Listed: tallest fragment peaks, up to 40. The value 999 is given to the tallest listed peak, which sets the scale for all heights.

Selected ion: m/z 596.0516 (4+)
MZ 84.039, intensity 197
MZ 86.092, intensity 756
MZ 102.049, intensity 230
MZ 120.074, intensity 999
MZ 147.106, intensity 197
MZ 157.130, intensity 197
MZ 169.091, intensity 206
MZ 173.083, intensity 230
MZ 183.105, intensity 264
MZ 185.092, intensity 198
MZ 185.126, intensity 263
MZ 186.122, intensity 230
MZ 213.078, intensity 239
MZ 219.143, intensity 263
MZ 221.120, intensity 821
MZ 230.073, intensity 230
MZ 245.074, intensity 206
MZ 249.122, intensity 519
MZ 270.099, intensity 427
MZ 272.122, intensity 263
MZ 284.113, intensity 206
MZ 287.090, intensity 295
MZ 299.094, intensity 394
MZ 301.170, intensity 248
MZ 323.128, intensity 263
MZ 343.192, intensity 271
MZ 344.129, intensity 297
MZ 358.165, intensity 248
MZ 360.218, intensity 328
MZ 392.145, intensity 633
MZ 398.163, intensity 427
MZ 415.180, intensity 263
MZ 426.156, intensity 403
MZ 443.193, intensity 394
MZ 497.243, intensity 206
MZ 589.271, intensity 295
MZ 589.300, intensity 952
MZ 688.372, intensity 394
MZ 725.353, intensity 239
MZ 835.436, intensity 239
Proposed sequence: LAAEAGETVTFEDVLFVGGDNVK
Confidence: weak, 60%
Alternatives: -
Labelled peaks: a2 157.130, b2 185.126, y3-NH3 343.192, y3 360.218, internal-FED 392.145, y6 589.300, y7 688.372, b8-H2O 725.353, y8 835.436

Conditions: Taxon: Bacillus subtilis. Experimental condition: extract: phosphopeptide enrichment. Proteins were cut into peptides with trypsin. Tandem mass spectra were obtained on TripleTOF 5600.